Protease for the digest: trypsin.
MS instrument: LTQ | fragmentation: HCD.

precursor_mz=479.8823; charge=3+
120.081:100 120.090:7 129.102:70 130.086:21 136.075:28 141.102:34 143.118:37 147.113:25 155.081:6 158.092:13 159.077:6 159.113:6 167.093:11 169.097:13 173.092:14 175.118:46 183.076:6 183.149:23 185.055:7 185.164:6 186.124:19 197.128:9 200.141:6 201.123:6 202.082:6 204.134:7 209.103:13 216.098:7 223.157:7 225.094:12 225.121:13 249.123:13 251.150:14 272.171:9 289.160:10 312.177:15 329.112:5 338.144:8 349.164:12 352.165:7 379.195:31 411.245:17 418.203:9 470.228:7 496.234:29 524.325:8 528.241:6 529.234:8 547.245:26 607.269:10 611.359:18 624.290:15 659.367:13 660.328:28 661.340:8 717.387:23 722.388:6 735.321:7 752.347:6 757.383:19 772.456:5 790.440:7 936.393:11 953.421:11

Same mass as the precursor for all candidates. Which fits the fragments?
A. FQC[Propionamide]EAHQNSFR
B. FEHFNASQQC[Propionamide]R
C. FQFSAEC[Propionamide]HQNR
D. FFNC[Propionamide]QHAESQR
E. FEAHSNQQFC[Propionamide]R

E, FEAHSNQQFC[Propionamide]R. Match counts for b and y ions: 1 for A, 3 for B, 2 for C, 1 for D and 6 for E.

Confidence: fairly confident, 90%
Labelled peaks: 120.081 [immonium F], 158.092 [y1-NH3], 175.118 [y1], 249.123 [a2], 338.144 [internal EAH], 349.164 [y2], 496.234 [y3], 607.269 [y4-NH3], 624.290 [y4], 735.321 [y5-NH3], 752.347 [y5], 936.393 [y7-NH3], 953.421 [y7]